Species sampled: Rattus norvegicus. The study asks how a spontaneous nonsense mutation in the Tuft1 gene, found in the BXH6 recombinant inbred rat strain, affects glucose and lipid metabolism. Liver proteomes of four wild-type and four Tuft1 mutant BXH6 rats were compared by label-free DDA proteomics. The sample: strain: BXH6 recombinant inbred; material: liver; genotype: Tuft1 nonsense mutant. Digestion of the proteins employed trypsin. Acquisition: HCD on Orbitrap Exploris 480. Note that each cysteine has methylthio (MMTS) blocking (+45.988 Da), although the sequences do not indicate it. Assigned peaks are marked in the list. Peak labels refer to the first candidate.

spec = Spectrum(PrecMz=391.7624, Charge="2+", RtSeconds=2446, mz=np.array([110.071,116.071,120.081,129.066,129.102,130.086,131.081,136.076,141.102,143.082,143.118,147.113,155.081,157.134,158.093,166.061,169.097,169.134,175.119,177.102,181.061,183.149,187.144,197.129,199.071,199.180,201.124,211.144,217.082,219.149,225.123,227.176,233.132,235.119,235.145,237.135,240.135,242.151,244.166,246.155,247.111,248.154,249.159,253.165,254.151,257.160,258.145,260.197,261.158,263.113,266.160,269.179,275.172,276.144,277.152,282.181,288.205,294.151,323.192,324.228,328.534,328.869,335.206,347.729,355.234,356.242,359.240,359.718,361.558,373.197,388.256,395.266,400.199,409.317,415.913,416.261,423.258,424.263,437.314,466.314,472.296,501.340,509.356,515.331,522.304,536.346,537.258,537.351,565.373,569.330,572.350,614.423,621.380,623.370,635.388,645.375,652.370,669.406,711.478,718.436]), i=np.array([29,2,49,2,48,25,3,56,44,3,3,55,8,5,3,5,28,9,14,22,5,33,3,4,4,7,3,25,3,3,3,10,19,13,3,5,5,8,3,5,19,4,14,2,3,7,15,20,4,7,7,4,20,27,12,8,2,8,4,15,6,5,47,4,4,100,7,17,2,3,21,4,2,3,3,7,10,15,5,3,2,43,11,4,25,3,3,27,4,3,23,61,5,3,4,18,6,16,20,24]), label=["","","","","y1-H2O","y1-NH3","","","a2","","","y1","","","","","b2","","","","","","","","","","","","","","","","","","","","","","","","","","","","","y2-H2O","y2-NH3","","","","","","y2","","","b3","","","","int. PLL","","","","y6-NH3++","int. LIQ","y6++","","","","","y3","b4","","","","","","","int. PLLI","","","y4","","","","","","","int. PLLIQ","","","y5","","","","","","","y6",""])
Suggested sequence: APLLIQK (98%)
PTMs: none; Formula: C37H67N9O9; Precursor error: +5.2 ppm; Intensity explained: 39%; Backbone bonds with an ion: 6 of 6; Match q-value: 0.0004; Measured neutral mass: 781.510 Da